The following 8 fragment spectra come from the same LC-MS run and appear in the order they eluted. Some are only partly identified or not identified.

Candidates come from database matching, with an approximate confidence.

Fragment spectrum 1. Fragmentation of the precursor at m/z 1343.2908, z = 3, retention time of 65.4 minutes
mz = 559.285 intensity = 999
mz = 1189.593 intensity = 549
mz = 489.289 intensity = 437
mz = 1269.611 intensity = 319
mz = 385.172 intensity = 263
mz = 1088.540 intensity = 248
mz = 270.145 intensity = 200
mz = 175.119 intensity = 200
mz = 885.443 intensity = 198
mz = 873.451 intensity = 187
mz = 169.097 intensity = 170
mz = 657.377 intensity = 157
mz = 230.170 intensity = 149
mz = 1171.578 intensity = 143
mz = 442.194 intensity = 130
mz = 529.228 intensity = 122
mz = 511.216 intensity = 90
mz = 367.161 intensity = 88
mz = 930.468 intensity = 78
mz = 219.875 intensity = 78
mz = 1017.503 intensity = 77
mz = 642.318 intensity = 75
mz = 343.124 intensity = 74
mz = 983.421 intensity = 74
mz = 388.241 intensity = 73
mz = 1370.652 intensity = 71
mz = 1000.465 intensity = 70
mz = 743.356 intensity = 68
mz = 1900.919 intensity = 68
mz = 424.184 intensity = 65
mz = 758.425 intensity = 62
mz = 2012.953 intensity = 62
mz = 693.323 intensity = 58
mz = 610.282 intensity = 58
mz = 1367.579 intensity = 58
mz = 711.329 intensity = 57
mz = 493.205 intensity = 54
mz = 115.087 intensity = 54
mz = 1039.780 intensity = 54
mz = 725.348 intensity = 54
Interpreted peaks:
175.119: y1+
559.285: y5+
983.421: y9+
1367.579: y13+
388.241: b2+
489.289: b3+
657.377: b5+
758.425: b6+
873.451: b7+
930.468: b8+
1017.503: b9+
1088.540: b10+
1189.593: b11+
642.318: y6-H3PO4+
885.443: y9-H3PO4+
1000.465: y10-H3PO4+
1269.611: y13-H3PO4+
1370.652: y14-H3PO4+
1171.578: b11-H2O+
169.097: internal PA
270.145: internal ATP
385.172: internal PATD
442.194: internal PATDG
529.228: internal PATDGS
230.170: cleaved tag
Proposed peptide: [TMT6plex]-SATPATDGSATPATDGSVTPATDGSITPATDGSVT[Phospho]PATDR as its M+1 isotope
Reliability: 0.85
Matched intensity: 84%; Protein's organism: Mus musculus; Order taken from the database: S1-A2, P4-A5, P12-T27, P28-D31, G32-T35, P36-D39

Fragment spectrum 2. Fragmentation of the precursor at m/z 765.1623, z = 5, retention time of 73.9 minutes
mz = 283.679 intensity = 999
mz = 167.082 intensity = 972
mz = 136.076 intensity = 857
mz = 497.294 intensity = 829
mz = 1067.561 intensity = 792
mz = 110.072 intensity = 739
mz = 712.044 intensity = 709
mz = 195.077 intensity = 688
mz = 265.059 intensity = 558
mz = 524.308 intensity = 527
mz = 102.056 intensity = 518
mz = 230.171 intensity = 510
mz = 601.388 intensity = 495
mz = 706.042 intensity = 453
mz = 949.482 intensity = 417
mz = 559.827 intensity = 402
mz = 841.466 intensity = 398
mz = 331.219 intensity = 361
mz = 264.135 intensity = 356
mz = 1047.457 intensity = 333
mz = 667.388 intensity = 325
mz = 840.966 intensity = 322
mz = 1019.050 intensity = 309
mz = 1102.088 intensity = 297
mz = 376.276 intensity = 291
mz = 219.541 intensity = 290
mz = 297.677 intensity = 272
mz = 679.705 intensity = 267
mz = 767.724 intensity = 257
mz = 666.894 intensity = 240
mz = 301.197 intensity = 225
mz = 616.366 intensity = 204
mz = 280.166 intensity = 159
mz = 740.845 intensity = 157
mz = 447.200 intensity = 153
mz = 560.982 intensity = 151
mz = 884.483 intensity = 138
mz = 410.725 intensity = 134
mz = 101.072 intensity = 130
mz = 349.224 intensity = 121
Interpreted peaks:
524.308: y10++
559.827: y11++
616.366: y12++
666.894: y13++
840.966: y16++
560.982: y16+++
884.483: y17++
1019.050: y20++
679.705: y20+++
767.724: y22+++
331.219: b1+
1047.457: b7+
1102.088: y22-H3PO4++
497.294: b3-H3PO4+
949.482: b7-H3PO4+
102.056: Imm-E
110.072: Imm-H
230.171: cleaved tag
841.466: y16++ iso1
Proposed peptide: [TMT6plex]-TPS[Phospho]PPEEPS[Phospho]PLPS[Phospho]PTASPNHTLAPASPAPVRPR
Reliability: 0.85
Precursor mass error: -2.1 ppm; Matched intensity: 44%; Order taken from the database: P2-E7, P8-L11, P12-S13, P14-A16, P18-H20, P24-R33

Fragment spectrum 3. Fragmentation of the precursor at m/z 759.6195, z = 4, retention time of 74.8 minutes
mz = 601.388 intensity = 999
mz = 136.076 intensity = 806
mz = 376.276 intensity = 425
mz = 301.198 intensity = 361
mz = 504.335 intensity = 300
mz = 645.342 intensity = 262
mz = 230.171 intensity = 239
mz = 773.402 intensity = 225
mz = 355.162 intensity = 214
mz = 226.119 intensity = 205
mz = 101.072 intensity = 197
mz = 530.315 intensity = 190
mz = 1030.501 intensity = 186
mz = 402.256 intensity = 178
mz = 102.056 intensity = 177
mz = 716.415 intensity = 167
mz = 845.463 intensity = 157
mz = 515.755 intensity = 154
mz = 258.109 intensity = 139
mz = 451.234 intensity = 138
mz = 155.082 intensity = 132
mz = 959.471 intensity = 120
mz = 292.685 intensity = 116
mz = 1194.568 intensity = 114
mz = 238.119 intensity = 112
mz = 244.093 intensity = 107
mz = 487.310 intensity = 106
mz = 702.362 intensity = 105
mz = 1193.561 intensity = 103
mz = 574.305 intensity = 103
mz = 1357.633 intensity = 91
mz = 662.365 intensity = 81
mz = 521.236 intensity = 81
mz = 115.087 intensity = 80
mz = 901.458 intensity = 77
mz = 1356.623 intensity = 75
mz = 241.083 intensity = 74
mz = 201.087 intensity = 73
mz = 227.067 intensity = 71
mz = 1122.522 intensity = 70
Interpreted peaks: -
Proposed peptide: none found

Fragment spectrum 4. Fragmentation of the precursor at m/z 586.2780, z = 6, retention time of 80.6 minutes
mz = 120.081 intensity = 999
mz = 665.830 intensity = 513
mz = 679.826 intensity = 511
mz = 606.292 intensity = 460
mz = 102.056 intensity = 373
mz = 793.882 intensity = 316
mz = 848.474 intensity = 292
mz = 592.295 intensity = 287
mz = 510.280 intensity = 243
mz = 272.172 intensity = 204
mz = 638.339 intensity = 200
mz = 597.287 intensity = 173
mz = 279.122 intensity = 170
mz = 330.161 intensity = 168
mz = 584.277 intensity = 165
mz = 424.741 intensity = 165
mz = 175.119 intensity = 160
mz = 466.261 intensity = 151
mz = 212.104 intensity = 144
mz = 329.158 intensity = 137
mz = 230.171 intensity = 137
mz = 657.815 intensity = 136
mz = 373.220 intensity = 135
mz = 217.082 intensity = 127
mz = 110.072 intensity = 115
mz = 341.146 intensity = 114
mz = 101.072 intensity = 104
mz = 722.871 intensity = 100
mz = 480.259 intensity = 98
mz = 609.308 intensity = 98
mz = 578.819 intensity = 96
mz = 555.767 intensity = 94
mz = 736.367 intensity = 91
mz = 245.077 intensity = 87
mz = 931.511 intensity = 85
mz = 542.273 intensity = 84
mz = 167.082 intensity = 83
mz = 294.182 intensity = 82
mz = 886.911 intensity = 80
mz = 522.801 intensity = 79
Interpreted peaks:
175.119: y1+
272.172: y2+
373.220: y3+
510.280: y4+
638.339: y5+
848.474: y7+
424.741: y7++
609.308: b3+
555.767: b7++
606.292: b8++
679.826: b9++
736.367: b10++
793.882: b11++
886.911: b13++
931.511: y8-H3PO4+
466.261: y8-H3PO4++
522.801: y9-H3PO4++
597.287: b8-H2O++
212.104: internal PN
217.082: internal SE
245.077: internal DE
341.146: internal PNE
480.259: internal LQHT
101.072: Imm-Q
102.056: Imm-E
110.072: Imm-H
120.081: Imm-F
230.171: cleaved tag
Proposed peptide: [TMT6plex]-YSEERESTFLDEGPNEQEIT[Phospho]PLQHTPR as its M+1 isotope
Reliability: 0.75
Other possibilities: [TMT6plex]-YSEERESTFLDEGPN[Deamidated]EQEIT[Phospho]PLQHTPR (0.20); [TMT6plex]-YSEERESTFLDEGPNEQ[Deamidated]EIT[Phospho]PLQHTPR (0.05)
Either deamidation, or the instrument picked a heavier isotope.
Protein's organism: Mus musculus

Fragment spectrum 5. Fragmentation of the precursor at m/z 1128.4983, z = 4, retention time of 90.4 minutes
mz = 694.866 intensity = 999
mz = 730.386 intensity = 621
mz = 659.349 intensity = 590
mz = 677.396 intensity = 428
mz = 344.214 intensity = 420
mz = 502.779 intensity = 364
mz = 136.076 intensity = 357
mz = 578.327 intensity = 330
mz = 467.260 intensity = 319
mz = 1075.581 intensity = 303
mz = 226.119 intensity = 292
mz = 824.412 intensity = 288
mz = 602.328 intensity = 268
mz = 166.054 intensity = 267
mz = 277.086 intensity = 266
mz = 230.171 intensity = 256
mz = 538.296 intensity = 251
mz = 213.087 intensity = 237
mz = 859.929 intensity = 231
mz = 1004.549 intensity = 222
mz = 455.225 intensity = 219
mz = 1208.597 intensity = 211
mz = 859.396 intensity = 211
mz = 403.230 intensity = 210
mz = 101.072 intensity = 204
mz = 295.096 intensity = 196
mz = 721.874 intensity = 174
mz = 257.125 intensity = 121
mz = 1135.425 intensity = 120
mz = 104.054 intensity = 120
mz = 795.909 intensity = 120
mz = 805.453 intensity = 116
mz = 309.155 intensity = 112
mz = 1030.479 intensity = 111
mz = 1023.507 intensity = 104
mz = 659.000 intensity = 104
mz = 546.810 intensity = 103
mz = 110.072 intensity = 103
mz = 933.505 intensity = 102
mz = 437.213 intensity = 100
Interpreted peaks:
166.054: y1+
295.096: y2+
344.214: b1+
578.327: b3+
677.396: b4+
805.453: b5+
403.230: b5++
933.505: b6+
467.260: b6++
1004.549: b7+
502.779: b7++
1075.581: b8+
538.296: b8++
602.328: b9++
659.349: b10++
694.866: b11++
730.386: b12++
795.909: b13++
824.412: b14++
859.929: b15++
1023.507: b19++
277.086: y2-H2O+
721.874: b12-NH3++
226.119: internal QP
257.125: internal QQ
455.225: internal QPQT
101.072: Imm-Q
104.054: Imm-M
110.072: Imm-H
136.076: Imm-Y
230.171: cleaved tag
Proposed peptide: [TMT6plex]-NPHVQQAAQNAAMGAAQGAMNQPQTQYSATPNYTY[Phospho]SNEM[Oxidation] as its M+2 isotope
Reliability: 0.20
Other possibilities: [TMT6plex]-NPHVQQAAQNAAMGAAQGAMNQPQTQYSATPNY[Phospho]TYSNEM[Oxidation] as its M+2 isotope (0.20); [TMT6plex]-NPHVQQAAQNAAMGAAQGAMNQPQTQY[Phospho]SATPNYTYSNEM[Oxidation] as its M+2 isotope (0.20); [TMT6plex]-NPHVQQAAQNAAMGAAQGAMNQPQTQYSAT[Phospho]PNYTYSNEM[Oxidation] as its M+2 isotope (0.10)
The doubt is over which residue is modified.

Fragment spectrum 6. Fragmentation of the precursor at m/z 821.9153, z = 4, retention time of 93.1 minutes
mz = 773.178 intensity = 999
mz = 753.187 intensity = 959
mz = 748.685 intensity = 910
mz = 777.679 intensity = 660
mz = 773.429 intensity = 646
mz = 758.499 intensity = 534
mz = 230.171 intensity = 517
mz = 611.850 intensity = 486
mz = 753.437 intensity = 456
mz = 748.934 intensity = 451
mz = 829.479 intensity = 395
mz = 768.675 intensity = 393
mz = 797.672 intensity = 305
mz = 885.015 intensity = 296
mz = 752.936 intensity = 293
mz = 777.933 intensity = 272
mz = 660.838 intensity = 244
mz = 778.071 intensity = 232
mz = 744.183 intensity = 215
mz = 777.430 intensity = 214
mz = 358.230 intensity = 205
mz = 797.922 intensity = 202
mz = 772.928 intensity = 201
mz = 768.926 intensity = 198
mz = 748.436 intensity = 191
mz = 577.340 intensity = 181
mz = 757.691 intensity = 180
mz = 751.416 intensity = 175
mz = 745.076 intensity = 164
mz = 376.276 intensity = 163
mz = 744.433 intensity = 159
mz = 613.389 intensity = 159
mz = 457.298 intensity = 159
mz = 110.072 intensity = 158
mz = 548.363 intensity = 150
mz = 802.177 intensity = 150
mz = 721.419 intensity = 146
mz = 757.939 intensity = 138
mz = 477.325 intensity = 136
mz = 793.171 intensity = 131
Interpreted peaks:
376.276: y1+
477.325: y2+
548.363: y3+
758.499: y5+
358.230: b1+
457.298: b2+
613.389: b4+
885.015: y13-H3PO4++
829.479: b6-H3PO4+
577.340: b9-H3PO4++
660.838: b10-H3PO4++
230.171: cleaved tag
Proposed peptide: [TMT6plex]-QVGVFS[Phospho]PARS[Phospho]PGTEEAK[TMT6plex]S[Phospho]PLATK[TMT6plex]
Reliability: 0.80
Other possibilities: [TMT6plex]-QVGVFS[Phospho]PARS[Phospho]PGT[Phospho]EEAK[TMT6plex]SPLATK[TMT6plex] (0.05)
The doubt is over which residue is modified.
Protein's organism: Mus musculus

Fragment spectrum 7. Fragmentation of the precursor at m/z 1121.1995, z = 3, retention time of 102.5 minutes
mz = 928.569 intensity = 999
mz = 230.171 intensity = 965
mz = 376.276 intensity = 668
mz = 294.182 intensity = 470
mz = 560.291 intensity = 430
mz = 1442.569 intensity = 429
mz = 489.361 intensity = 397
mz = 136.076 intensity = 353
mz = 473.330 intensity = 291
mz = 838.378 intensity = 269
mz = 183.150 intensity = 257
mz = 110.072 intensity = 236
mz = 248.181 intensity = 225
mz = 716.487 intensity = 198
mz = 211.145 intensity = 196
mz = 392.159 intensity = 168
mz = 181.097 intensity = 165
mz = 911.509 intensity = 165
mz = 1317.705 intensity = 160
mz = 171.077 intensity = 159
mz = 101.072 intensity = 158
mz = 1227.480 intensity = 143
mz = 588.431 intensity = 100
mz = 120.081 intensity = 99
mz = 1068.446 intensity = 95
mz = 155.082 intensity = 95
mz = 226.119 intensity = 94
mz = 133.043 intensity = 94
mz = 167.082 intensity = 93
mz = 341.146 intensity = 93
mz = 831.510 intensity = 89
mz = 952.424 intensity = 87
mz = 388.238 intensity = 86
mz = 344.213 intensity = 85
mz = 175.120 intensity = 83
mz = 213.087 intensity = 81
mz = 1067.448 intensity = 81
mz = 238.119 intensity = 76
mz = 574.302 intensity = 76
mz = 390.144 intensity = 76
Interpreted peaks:
376.276: y1+
489.361: y2+
588.431: y3+
716.487: y4+
831.510: y5+
928.569: y6+
1317.705: y9+
388.238: b2+
560.291: b4+
838.378: b6+
952.424: b7+
1067.448: b8+
1227.480: b9+
1442.569: b11+
183.150: internal PI-CO
211.145: internal PI
213.087: internal PD
226.119: internal QP
341.146: internal QPD
390.144: internal C[Carbamidomethyl]TQ
392.159: internal PIT[Phospho]
101.072: Imm-Q
133.043: Imm-C(cam)
136.076: Imm-Y
230.171: cleaved tag
1068.446: b8+ iso1
Proposed peptide: [TMT6plex]-ASGDYDNDC[Carbamidomethyl]TNPIT[Phospho]PLC[Carbamidomethyl]TQPDQVIK[TMT6plex] as its M+1 isotope
Reliability: 0.95
Matched intensity: 74%; Protein's organism: Mus musculus; Order taken from the database: A1-S2, G3-D4, Y5-D6, T10-N11, P12-L16, C17-Q19

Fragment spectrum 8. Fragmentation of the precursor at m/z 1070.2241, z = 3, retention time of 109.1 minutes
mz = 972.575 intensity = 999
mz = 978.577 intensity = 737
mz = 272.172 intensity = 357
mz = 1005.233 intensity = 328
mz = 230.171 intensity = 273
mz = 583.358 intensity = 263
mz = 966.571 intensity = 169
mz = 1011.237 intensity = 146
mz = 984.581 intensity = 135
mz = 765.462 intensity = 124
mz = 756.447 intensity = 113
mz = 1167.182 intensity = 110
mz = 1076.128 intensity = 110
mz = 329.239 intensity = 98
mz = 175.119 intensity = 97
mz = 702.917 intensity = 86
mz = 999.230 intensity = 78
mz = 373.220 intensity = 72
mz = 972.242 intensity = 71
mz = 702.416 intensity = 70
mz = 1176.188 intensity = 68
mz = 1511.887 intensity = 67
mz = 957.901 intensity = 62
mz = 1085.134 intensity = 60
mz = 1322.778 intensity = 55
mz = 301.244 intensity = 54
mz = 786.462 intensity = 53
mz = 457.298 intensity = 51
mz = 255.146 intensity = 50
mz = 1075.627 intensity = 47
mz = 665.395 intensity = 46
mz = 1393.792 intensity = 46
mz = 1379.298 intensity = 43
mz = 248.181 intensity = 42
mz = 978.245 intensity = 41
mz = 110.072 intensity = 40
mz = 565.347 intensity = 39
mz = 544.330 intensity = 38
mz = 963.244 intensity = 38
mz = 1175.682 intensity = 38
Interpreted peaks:
175.119: y1+
272.172: y2+
373.220: y3+
583.358: y5+
329.239: b1+
457.298: b2+
544.330: b3+
786.462: b5+
665.395: b8++
255.146: y2-NH3+
565.347: y5-H2O+
765.462: y7-H3PO4+
1511.887: b10-H3PO4+
756.447: b10-H3PO4++
301.244: a1+
230.171: cleaved tag
Proposed peptide: [TMT6plex]-VQSLEGEK[TMT6plex]LS[Phospho]PK[TMT6plex]S[Phospho]DIS[Phospho]PLTPR
Reliability: 0.95
Precursor mass error: +9.4 ppm; Matched intensity: 33%; Protein's organism: Mus musculus; Order taken from the database: L4-E5, G6-K8, L9-S16, P17-L18

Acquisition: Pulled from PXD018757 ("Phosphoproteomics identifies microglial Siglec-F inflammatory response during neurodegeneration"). Material from Mus musculus was analysed. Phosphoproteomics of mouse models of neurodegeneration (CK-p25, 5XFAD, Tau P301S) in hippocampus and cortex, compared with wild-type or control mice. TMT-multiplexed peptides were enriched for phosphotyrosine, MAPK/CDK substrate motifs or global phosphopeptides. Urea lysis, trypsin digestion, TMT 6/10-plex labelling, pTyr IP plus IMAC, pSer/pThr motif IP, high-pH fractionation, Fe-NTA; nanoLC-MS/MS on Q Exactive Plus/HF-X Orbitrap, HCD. The sample: method: TMT labelled, phosphopeptide enrichment, LC-MS/MS. Enzyme: trypsin. Fragmentation | HCD.